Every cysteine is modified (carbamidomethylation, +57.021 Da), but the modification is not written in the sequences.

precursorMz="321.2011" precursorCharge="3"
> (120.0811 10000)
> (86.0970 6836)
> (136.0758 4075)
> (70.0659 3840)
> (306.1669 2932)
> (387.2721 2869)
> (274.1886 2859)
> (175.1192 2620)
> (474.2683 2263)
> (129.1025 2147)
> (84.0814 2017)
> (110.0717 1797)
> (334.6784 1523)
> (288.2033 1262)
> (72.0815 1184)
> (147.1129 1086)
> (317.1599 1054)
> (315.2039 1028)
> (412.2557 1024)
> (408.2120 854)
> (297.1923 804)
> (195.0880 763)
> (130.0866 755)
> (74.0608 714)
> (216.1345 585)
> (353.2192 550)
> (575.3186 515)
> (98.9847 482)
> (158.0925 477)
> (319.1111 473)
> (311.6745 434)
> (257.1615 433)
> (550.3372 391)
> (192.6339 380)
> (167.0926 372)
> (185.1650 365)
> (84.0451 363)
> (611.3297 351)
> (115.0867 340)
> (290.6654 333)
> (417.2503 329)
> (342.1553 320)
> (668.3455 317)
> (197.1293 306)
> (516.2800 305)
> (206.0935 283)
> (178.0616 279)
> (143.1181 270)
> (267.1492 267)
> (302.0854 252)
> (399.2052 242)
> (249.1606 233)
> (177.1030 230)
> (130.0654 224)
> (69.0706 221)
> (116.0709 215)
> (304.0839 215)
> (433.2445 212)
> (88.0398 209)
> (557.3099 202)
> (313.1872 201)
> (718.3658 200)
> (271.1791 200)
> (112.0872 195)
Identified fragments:
  175.12 y1
  274.19 y2
  387.27 y3
  550.34 y4
  216.13 b2
  315.20 b3
  412.26 b4
  575.32 b5
  158.09 y1-17
  257.16 y2-17
  297.19 b3-18
  557.31 b5-18
  197.13 internal-VP
  70.07 P immonium
  72.08 V immonium
  84.08 K-17 immonium
  86.10 L/I immonium
  112.09 R-17 immonium
  136.08 Y immonium
Top candidate: SKVPYIVR
Match confidence: 99%
Molecular formula: C45H76N12O11
Calculated mass: 960.5757 Da
Precursor mass error: +6.0 ppm
Share of listed intensity explained: 47%
Backbone bonds with an ion: 6 of 7
Precursor neutral mass: 960.581 Da

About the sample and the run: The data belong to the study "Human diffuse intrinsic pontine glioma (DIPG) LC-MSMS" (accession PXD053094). The biological source of the sample is Homo sapiens. Sample details: material: anti-Flag immunoprecipitate from whole-cell lysate; extract: Flag affinity pull-down, SDS-PAGE gel bands. Protein digestion was performed with trypsin. Instrument: Q Exactive HF; fragmentation: HCD.